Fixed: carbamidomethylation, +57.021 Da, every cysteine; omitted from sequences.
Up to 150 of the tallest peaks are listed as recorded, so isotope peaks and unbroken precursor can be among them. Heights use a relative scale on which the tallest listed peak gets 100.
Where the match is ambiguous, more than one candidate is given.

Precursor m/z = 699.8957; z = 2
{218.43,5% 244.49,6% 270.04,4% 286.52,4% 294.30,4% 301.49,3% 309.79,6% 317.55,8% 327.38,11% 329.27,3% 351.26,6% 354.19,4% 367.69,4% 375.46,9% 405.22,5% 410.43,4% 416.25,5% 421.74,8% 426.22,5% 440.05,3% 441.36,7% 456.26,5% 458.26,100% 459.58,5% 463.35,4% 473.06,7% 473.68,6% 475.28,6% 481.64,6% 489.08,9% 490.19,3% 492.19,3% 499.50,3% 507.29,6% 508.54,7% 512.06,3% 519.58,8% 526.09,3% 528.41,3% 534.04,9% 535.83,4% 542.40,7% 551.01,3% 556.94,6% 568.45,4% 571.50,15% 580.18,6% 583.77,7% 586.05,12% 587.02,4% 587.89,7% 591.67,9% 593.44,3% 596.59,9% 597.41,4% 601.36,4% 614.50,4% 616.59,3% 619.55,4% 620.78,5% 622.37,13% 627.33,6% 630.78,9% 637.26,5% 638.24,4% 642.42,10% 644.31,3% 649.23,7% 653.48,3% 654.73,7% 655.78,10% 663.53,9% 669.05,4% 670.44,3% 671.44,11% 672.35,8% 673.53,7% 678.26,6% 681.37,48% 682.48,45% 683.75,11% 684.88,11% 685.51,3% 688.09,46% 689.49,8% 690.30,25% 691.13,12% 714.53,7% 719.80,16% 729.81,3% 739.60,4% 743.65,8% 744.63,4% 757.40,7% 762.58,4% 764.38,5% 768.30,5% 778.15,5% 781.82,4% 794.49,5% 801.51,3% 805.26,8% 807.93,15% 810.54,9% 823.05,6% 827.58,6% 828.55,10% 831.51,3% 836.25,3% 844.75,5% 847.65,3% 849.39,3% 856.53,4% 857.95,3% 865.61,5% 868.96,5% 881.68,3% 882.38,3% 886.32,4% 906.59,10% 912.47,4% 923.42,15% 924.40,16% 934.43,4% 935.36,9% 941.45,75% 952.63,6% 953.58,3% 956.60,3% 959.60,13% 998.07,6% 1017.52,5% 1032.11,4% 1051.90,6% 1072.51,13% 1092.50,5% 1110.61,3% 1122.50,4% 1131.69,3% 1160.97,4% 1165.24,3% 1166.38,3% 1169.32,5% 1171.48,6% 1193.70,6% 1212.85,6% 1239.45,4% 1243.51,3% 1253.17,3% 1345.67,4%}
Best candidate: NLVLDTTAIPAE[+14.0157]K
Est. probability: 85%
Competing matches: other (confidence 15%)
PTMs: methylation on E12
Molecular formula: C62H107N15O21
Precursor mass error: +0.2 ppm
Share of listed intensity explained: 23%
Residues the ladder does not order: N1-V3, D5-T6, P10-K13
Explained peaks: 327.38 = b3, 458.26 = y4, 571.50 = y5, 642.42 = y6, 743.65 = y7, 744.63 = y7 iso1, 757.40 = b7, 810.54 = b8-H2O, 828.55 = b8, 941.45 = b9, 959.60 = y9, 1072.51 = y10

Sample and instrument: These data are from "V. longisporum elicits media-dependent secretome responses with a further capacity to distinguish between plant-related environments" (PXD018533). The sample under study is from Verticillium longisporum. Conditions of this sample: strain: Vl43; material: culture supernatant (exoproteome); medium: simulated xylem medium; time: 4 days in test medium after 4 days pre-culture. Enzyme used for proteolysis: trypsin. Precursors were fragmented using CID; instrument: LTQ Orbitrap Velos. Expect fragment mass errors of up to 0.5 m/z.